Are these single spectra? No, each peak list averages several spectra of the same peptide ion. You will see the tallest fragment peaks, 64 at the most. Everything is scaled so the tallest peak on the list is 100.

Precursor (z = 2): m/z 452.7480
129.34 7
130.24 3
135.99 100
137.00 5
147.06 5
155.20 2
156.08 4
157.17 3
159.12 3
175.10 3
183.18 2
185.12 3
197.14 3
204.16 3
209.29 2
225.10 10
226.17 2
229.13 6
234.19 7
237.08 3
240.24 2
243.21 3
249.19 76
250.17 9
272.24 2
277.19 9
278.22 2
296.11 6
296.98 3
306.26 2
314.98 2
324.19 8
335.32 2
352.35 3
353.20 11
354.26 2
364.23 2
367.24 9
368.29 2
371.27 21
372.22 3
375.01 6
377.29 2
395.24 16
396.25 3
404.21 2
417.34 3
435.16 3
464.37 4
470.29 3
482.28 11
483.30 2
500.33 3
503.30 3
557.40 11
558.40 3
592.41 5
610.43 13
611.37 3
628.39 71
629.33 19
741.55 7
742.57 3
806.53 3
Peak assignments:
  249.19 a2
  628.39 y6
  371.27 y3
  629.33 y6 M+1
  610.43 y6-H2O
  557.40 y5
  353.20 y3-H2O
  277.19 b2
  234.19 y2
  741.55 y7
  147.06 y1
  470.29 y4
  742.57 y7 M+1
  372.22 y3 M+1
  417.34 b4-H2O
  558.40 y5 M+1
Best match: YIASVHSK
Match probability: 0.99
Modified residues: none | Formula: C41H65N11O12 | Intensity explained: 48% | Order not fixed by the main ion series: none

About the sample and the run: This one is from Zea mays. Fragmentation = HCD. Low-resolution MS/MS; allow 0.5 m/z on fragment masses.